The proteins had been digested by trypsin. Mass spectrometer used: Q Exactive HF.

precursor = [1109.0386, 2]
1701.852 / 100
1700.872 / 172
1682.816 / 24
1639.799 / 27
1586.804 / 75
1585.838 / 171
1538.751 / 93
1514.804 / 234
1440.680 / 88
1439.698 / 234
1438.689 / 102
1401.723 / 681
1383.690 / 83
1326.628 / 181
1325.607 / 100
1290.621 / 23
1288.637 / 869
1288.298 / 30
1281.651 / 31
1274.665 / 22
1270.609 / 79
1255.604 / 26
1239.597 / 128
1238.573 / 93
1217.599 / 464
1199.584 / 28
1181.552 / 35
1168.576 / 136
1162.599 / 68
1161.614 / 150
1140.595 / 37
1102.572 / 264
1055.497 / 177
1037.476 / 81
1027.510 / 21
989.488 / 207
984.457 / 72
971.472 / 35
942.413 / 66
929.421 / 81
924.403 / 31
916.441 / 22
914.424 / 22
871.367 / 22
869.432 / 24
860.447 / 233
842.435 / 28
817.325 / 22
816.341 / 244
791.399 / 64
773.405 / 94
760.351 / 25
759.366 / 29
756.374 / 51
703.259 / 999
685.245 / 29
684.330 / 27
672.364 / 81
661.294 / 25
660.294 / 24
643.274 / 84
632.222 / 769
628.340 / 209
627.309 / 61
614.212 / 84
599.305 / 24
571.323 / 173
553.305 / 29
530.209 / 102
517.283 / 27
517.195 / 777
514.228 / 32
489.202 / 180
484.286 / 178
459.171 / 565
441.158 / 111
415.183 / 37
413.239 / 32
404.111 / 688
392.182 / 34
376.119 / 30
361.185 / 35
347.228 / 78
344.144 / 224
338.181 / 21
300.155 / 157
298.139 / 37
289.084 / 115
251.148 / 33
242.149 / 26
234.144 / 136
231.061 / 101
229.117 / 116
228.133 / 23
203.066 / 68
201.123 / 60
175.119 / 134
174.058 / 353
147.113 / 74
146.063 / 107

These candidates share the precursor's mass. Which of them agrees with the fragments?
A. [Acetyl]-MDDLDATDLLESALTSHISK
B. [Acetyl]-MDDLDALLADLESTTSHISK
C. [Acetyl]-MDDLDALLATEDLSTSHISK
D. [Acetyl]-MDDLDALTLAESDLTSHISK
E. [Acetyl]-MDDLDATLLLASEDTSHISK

Answer: B
Matches among the b and y ions: 15 for A, 23 for B, 20 for C, 17 for D and 16 for E.

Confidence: secure
Peak annotations:
| m/z | ion |
|---|---|
| 146.063 | a1 |
| 147.113 | y1 |
| 174.058 | b1 |
| 201.123 | internal IS |
| 203.066 | internal DD-28 |
| 229.117 | internal DL |
| 231.061 | internal DD |
| 234.144 | y2 |
| 251.148 | internal HI |
| 289.084 | b2 |
| 300.155 | internal LDA |
| 338.181 | internal SHI |
| 344.144 | internal DDL |
| 347.228 | y3 |
| 376.119 | a3 |
| 404.111 | b3 |
| 413.239 | internal LDAL |
| 415.183 | internal DLDA |
| 459.171 | internal DDLD |
| 484.286 | y4 |
| 489.202 | a4 |
| 517.195 | b4 |
| 553.305 | y5-18 |
| 571.323 | y5 |
| 614.212 | b5-18 |
| 632.222 | b5 |
| 672.364 | y6 |
| 685.245 | b6-18 |
| 703.259 | b6 |
| 816.341 | b7 |
| 842.435 | y8-18 |
| 860.447 | y8 |
| 929.421 | b8 |
| 971.472 | y9-18 |
| 989.488 | y9 |
| 1102.572 | y10 |
| 1199.584 | y11-18 |
| 1217.599 | y11 |
| 1288.637 | y12 |
| 1401.723 | y13 |
| 1514.804 | y14 |
| 1585.838 | y15 |
| 1700.872 | y16 |